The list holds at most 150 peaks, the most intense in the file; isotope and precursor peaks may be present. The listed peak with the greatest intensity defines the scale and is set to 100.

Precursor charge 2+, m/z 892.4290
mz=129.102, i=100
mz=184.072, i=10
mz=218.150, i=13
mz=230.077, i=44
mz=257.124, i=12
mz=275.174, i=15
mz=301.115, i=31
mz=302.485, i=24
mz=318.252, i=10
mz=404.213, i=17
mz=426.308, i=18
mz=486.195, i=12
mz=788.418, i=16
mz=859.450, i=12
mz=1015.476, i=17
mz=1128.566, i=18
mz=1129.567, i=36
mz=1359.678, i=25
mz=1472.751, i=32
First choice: NDANAAVLAEYTFGEAK - 90%
Theoretical neutral mass: 1782.8424 Da | Share of listed intensity explained: 57% | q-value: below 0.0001 | Neutral mass: 1782.843 Da
Peak labels:
129.102  y1-H2O
230.077  b2
301.115  b3
1128.566  y10
404.213  y4
1015.476  y9
218.150  y2
486.195  b5
257.124  ANA internal

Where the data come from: The sample was sourced from Microbacterium sp. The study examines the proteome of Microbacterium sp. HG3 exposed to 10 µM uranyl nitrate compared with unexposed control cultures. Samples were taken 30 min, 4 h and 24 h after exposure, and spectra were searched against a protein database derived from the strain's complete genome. Sample details: strain: HG3. Digest: trypsin. Which instrument? Q Exactive HF.